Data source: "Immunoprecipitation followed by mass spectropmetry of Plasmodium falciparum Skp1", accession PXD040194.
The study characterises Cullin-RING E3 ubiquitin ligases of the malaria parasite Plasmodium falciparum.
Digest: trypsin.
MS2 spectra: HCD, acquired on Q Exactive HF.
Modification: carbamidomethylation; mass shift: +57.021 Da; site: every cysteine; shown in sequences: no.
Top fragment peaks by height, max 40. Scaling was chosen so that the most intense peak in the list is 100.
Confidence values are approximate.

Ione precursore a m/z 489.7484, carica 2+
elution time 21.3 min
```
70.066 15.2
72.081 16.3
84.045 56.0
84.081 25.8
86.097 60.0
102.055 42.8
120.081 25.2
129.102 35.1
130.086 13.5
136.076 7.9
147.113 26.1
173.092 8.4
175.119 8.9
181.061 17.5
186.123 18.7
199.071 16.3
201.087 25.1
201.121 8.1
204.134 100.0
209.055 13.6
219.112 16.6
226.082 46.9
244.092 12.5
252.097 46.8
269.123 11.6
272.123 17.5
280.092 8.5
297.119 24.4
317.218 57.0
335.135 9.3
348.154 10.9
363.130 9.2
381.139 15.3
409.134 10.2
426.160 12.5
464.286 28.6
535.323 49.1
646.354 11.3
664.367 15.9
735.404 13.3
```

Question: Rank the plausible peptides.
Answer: ENAEAFLGK
ID confidence: very strong, 99%

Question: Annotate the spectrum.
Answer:
147.113 → y1
204.134 → y2
317.218 → y3
464.286 → y4
535.323 → y5
664.367 → y6
735.404 → y7
244.092 → b2
129.102 → y1-H2O
130.086 → y1-NH3
186.123 → y2-H2O
646.354 → y6-H2O
226.082 → b2-H2O
297.119 → b3-H2O
426.160 → b4-H2O
102.055 → a1
173.092 → internal AE-CO
201.087 → internal AE
219.112 → internal AF
272.123 → internal AEA
348.154 → internal EAF
84.045 → E-H2O immonium
84.081 → K-NH3 immonium
86.097 → L/I immonium
120.081 → F immonium

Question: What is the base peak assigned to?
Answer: The ion observed at m/z 204.134 is y2. It represents the last 2 residues (GK), charge 1+.